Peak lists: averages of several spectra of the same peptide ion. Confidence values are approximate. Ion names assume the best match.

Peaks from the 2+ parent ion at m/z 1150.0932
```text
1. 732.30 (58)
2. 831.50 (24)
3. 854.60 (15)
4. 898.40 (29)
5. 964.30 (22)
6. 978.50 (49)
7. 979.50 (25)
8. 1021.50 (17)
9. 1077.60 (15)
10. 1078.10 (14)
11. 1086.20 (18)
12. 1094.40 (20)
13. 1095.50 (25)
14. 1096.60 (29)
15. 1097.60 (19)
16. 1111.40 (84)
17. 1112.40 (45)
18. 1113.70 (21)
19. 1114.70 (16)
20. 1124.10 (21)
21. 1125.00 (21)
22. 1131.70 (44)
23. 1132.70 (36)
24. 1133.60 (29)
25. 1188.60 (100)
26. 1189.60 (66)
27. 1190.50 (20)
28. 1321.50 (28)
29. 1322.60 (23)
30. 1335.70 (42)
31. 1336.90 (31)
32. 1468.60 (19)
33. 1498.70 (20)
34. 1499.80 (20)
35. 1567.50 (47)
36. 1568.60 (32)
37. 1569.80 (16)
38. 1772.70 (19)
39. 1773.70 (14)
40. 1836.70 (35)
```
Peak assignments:
m/z 732.30: y7
m/z 831.50: y8
m/z 978.50: y9
m/z 1188.60: y11
m/z 1335.70: y12
m/z 1498.70: y13
m/z 1772.70: y15
m/z 1086.20: y19++
m/z 964.30: b8
m/z 1111.40: b9
m/z 1321.50: b11
m/z 1468.60: b12
m/z 1567.50: b13
m/z 1094.40: b9-NH3
m/z 979.50: y9 M+1
m/z 1112.40: b9 M+1
m/z 1189.60: y11 M+1
m/z 1322.60: b11 M+1
m/z 1499.80: y13 M+1
m/z 1568.60: b13 M+1
m/z 1773.70: y15 M+1
Leading candidate: KLGVENC(cam)YFPIFVSQGALEK
Assignment confidence: probable, 90%
PTMs: carbamidomethylation on C7 | Chemical formula: C106H163N25O30S | Calculated mass: 2298.1718 Da | Explained intensity: 63% | Order not shown by the fragments: L2-E5, N6-C7, P10-I11, S14-K20

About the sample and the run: This sample is of Rattus norvegicus origin. The data were collected using CID fragmentation. Fragment m/z values are accurate only to about 0.5.